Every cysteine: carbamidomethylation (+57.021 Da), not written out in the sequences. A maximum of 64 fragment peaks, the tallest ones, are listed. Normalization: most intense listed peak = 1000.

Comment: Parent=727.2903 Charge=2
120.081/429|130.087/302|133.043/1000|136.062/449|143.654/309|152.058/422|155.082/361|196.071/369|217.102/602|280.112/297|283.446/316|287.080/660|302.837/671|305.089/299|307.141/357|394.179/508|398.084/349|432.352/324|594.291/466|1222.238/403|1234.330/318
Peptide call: GSCFNTTEYSCK, good
Modified residues: only the fixed ones
Monoisotopic mass: 1452.5650 Da
Explained intensity: 39%
Bond coverage: 3 of 11
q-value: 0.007
Source protein: Uncharacterized protein (PROFUN_02103, A0A2P6NZ68)
Location: 75-86
Protein's organism: Planoprotostelium fungivorum
Order taken from the database: G1-C3, F4-Y9, C11-K12
Labelled peaks: 120.081: immonium F | 130.087: y1-NH3 | 133.043: immonium C(cam) | 287.080: b3-H2O | 305.089: b3 | 307.141: y2 | 394.179: y3

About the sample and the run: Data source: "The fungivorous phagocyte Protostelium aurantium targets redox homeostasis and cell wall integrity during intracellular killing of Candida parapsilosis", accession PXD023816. Species listed for the study: Lodderomyces parapsilosis and Planoprotostelium fungivorum. Conditions of this sample: material: amoeba trophozoite cytoplasmic granules; medium: 2 mM phosphate buffer with Candida parapsilosis as food; extract: 2% acetic acid extract of membrane pellet, 10 kDa concentrated. Digest: trypsin. Instrument for these spectra: Q Exactive HF.